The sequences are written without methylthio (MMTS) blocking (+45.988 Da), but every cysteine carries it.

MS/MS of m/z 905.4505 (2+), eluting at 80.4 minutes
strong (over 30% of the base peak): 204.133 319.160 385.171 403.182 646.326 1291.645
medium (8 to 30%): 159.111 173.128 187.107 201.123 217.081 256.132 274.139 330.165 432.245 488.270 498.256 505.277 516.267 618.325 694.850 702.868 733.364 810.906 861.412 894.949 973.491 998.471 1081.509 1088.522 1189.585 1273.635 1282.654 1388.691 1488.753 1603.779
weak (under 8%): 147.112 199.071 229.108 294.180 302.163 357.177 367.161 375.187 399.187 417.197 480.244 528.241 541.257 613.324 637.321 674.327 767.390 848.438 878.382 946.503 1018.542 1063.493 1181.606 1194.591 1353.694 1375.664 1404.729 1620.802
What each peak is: 201.123 [a2]; 1282.654 [y11]; 1181.606 [y10]; 147.112 [y1]; 1353.694 [y12]; 528.241 [b6]
Match: DIGGNATTDQFTTEVIK (high)
PTMs: none
Elemental formula: C77H124N20O30
Precursor error: +4.0 ppm
Share of listed intensity explained: 5%
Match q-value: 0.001
Order not shown by the fragments: D1-N5, T8-I16

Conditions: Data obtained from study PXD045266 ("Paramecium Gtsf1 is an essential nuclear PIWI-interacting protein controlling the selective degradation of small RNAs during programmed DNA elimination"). Organism: Paramecium triaurelia. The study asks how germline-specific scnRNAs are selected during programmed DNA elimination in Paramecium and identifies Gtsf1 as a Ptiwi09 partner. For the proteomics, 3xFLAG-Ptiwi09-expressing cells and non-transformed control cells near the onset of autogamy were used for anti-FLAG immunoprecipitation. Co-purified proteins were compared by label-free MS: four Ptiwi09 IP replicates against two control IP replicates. Sample conditions: strain: 51; material: whole cells; time: about 1.5 h before onset of autogamy; extract: anti-FLAG immunoprecipitation. Peptides were produced with trypsin as the protease. The instrument was LTQ Orbitrap Elite.